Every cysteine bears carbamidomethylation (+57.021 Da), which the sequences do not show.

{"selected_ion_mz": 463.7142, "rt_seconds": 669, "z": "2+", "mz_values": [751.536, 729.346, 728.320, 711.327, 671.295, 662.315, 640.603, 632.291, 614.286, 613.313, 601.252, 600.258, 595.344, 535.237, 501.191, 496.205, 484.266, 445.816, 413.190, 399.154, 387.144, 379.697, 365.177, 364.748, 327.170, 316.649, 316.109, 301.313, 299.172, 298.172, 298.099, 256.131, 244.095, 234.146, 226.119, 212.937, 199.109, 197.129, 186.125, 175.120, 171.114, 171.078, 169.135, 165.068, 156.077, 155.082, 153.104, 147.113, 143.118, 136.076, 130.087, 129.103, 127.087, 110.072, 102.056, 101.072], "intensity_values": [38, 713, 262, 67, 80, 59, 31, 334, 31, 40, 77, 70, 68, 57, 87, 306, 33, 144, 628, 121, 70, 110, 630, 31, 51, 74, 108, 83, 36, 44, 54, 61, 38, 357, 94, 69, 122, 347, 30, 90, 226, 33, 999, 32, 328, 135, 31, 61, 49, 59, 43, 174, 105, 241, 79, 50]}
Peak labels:
  110.072 H immonium
  156.077 y1
  171.114 a2
  199.109 b2
  226.119 int. PGA
  256.131 b3
  298.099 y2-H2O
  299.172 a4
  316.109 y2
  327.170 b4
  387.144 y3
  413.190 y8^2
  501.191 y4
  600.258 y5
  671.295 y6
  728.320 y7
Best hit: TPGAVNACH, 0.99
Chemical formula: C37H59N13O13S
Precursor mass error: +6.7 ppm
Matched intensity: 30%
Bonds covered: 8 of 8
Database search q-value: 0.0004
From protein: Lysozyme C (LYZ, P61626)
Protein's organism: Homo sapiens
Neutral mass: 925.414 Da
Specificity: one end was not made by the enzyme

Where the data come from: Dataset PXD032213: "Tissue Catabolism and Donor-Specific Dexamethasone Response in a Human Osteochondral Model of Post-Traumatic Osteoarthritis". Source organism: Homo sapiens. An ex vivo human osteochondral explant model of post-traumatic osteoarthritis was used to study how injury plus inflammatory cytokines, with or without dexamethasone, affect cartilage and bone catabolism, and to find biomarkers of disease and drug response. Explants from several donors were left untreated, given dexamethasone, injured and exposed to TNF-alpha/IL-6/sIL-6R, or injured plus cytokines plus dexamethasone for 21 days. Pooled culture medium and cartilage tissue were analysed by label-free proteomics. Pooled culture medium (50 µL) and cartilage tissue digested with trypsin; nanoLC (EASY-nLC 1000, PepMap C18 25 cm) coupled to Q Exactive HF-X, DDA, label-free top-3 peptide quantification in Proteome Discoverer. Recorded for this sample: material: explant culture medium; clinical group: normal (Collins grade 0-1); treatment: mechanical injury + TNF-alpha/IL-6/sIL-6R; dose: 60% strain impact; 25 ng/mL TNF-alpha + 50 ng/mL IL-6 + 250 ng/mL sIL-6R; time: pooled medium days 3-21; medium: low-glucose phenol red-free DMEM. The proteins underwent trypsin digestion. These are HCD spectra acquired on Q Exactive HF-X.